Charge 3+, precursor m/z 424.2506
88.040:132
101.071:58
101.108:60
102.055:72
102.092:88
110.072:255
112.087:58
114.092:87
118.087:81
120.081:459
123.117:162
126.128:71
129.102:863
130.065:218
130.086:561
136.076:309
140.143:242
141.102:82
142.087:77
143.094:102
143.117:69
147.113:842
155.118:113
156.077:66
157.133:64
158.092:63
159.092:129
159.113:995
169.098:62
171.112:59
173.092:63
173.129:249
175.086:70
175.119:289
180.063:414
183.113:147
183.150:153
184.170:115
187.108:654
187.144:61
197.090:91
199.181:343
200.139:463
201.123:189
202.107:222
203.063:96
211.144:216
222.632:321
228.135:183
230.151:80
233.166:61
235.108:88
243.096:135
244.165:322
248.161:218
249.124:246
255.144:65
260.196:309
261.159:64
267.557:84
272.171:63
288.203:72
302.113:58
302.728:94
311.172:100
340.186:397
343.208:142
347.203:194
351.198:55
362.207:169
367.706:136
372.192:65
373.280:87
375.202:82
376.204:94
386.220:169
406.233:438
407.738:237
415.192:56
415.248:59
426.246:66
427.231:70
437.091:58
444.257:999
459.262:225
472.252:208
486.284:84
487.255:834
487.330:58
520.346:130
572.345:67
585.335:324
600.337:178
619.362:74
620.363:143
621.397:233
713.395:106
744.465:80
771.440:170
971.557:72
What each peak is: 102.055 (Imm-E) | 112.087 (Imm-R-NH3) | 158.092 (y1-NH3+) | 159.113 (a2+) | 169.098 (b2-H2O+) | 175.119 (y1+) | 187.108 (b2+) | 255.144 (y2-NH3+) | 272.171 (y2+) | 343.208 (y3+) | 386.220 (y6++) | 472.252 (y4+) | 486.284 (y8++) | 585.335 (y5+) | 771.440 (y6+) | 971.557 (y8+)
Possible sequences:
1) SVISLK[Carboxymethyl]LEAPR [75%]
Neutral mass: 1269.730 Da

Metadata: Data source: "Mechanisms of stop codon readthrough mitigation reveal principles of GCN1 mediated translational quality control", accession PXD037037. The study covers Caenorhabditis elegans and Homo sapiens. Digestion enzyme: trypsin. Instrument: Q Exactive HF; fragmentation: HCD.